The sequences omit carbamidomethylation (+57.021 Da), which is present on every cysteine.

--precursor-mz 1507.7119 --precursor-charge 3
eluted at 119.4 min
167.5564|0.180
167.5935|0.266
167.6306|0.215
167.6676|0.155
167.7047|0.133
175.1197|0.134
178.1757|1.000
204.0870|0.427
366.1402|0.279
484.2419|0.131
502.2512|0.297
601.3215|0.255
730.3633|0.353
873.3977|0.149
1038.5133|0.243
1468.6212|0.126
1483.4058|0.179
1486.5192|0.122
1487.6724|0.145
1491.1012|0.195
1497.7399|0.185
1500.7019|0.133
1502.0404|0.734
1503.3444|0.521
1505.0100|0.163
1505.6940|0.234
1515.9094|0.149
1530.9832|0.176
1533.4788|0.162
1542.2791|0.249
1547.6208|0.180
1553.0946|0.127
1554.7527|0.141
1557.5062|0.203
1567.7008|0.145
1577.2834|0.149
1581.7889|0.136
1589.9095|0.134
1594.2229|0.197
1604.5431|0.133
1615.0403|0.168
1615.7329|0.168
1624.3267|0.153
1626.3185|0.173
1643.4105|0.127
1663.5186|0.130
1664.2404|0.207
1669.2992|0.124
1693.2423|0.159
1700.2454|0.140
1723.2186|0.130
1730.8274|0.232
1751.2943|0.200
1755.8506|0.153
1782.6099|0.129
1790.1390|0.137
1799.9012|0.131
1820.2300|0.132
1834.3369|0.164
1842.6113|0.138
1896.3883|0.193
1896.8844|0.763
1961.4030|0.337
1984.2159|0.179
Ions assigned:
175.1197	y1 +R
873.3977	y6
1615.7329	y13
1896.3883	y32^2+
502.2512	b5
601.3215	b6 +V
730.3633	b7 +E
484.2419	b5-H2O
1502.0404	p-NH3^3+
1896.8844	y32^2+ isotope
Potential peptides:
1. VSDTVVEPYNATLSVHQ[+0.9840]LVENTDETYSIDNEALYDICFR (prob. 0.25)
2. VSDTVVEPYN[+0.9840]ATLSVHQLVENTDETYSIDNEALYDICFR (prob. 0.15)
3. VSDTVVEPYNATLSVHQLVEN[+0.9840]TDETYSIDNEALYDICFR (prob. 0.15)
4. other (prob. 0.45)
Observed mass: 4520.114 Da

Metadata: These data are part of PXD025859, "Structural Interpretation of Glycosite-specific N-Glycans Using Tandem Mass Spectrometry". Digested with trypsin. Spectra were acquired by HCD fragmentation; the instrument was Orbitrap Fusion Lumos.